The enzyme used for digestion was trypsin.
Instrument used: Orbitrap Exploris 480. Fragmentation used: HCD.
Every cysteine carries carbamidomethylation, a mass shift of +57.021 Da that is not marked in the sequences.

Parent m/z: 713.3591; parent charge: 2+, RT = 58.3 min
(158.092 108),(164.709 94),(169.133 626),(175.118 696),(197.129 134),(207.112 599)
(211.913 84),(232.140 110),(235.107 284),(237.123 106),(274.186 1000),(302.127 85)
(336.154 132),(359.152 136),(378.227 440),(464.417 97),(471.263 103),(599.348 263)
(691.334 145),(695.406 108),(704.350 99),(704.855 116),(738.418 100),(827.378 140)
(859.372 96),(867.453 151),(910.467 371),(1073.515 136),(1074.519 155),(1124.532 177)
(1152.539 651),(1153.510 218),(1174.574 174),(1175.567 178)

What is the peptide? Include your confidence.
SFTYGDRPVEVR
How sure: confident
Also possible: -

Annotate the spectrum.
m/z 274.186: y2
m/z 175.118: y1
m/z 169.133: PV-CO internal
m/z 207.112: a2
m/z 378.227: y6²⁺
m/z 910.467: y8-NH3
m/z 235.107: b2
m/z 599.348: y5
m/z 1175.567: y10-NH3 13C
m/z 1174.574: y10-NH3
m/z 197.129: PV internal
m/z 336.154: b3
m/z 704.855: precursor-H2O²⁺ 13C
m/z 158.092: y1-NH3
m/z 738.418: y6-NH3
m/z 704.350: precursor-H2O²⁺

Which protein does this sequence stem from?
Transcriptional regulator, GntR-family (Rmet_2488, Q1LKG1), residues 257 to 268.

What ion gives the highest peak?
Peak at m/z 274.186, assigned y2: the last 2 residues (VR), charge 1+.

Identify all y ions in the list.
y1, y2, y5 and y6.

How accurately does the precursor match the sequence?
m/z (calc) = 713.3597; error = -0.8 ppm.